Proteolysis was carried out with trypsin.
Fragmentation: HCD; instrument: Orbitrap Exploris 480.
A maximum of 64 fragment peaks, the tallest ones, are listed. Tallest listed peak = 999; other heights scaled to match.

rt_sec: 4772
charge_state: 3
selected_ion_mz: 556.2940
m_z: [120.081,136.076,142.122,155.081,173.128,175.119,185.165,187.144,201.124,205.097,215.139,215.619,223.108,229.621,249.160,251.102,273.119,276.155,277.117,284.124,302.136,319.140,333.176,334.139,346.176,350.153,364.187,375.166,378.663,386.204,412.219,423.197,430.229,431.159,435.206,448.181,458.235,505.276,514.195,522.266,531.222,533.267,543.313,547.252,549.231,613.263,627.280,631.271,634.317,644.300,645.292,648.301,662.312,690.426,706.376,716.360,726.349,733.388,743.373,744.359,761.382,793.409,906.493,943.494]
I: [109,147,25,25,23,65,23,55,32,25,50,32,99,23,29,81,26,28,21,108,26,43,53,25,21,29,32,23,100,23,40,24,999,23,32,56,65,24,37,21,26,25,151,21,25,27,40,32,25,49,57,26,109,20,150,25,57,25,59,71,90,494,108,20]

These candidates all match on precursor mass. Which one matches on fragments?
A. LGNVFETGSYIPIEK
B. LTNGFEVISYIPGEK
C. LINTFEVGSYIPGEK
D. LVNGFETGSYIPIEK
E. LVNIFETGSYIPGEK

(B)

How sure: 99%
Annotated peaks: 430.229 -> y4; 793.409 -> y7; 543.313 -> y5; 706.376 -> y6; 136.076 -> Y immonium; 120.081 -> F immonium; 662.312 -> b6; 906.493 -> y8; 284.124 -> int PGE; 223.108 -> int SY-CO; 761.382 -> b7; 251.102 -> int SY; 744.359 -> b7-NH3; 743.373 -> b7-H2O; 645.292 -> b6-NH3; 448.181 -> int NGFE; 187.144 -> a2; 333.176 -> y3; 215.139 -> b2; 644.300 -> b6-H2O; 319.140 -> int NGF; 412.219 -> y4-H2O; 364.187 -> int ISY; 215.619 -> y4(2+); 201.124 -> int IS; 276.155 -> y2; 273.119 -> int TNG; 634.317 -> a6; 155.081 -> int PG; 733.388 -> a7; 334.139 -> int GFE; 533.267 -> b5; 205.097 -> int GF; 505.276 -> a5; 173.128 -> int IS-CO; 386.204 -> b4; 346.176 -> int ISY-H2O; 277.117 -> int FE; 943.494 -> b9-H2O